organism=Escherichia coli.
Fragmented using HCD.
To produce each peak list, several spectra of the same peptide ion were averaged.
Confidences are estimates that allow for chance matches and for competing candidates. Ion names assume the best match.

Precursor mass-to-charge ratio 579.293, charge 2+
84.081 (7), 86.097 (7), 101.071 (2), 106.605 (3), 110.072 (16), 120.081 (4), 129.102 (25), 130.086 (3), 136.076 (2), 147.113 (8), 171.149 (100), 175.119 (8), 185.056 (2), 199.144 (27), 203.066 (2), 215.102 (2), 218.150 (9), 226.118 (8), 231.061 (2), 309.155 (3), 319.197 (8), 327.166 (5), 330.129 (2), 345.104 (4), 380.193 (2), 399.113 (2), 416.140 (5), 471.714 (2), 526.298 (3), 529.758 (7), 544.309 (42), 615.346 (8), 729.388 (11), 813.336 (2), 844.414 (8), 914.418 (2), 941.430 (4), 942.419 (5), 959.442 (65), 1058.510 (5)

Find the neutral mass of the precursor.
Computed: 1156.571 Da. Method: (m/z − 1.00728) × 2.

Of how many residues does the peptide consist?
It contains 11 residues.

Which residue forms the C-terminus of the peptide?
K (lysine).

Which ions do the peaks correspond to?
147.11 = y1, 218.15 = y2, 319.20 = y3, 544.31 = y5, 615.35 = y6, 729.39 = y7, 844.41 = y8, 959.44 = y9, 1058.51 = y10, 529.76 = y10^2, 199.14 = b2, 129.10 = y1-H2O, 130.09 = y1-NH3, 526.30 = y5-H2O, 941.43 = y9-H2O, 942.42 = y9-NH3, 471.71 = y9-NH3^2, 171.15 = a2, 203.07 = int. N(deam)D-CO, 215.10 = int. VN(deam), 226.12 = int. PQ, 231.06 = int. N(deam)D, 309.16 = int. PQT-H2O, 327.17 = int. PQT, 330.13 = int. VN(deam)D, 345.10 = int. N(deam)DN, 416.14 = int. N(deam)DNA, 84.08 = imm(K-NH3), 101.07 = imm(Q)

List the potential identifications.
- VVN(deam)DNAPQTAK: almost certain

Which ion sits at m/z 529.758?
The peak at m/z 529.758 is assigned to y10^2, which represents the last 10 residues (VNDNAPQTAK), charge 2+.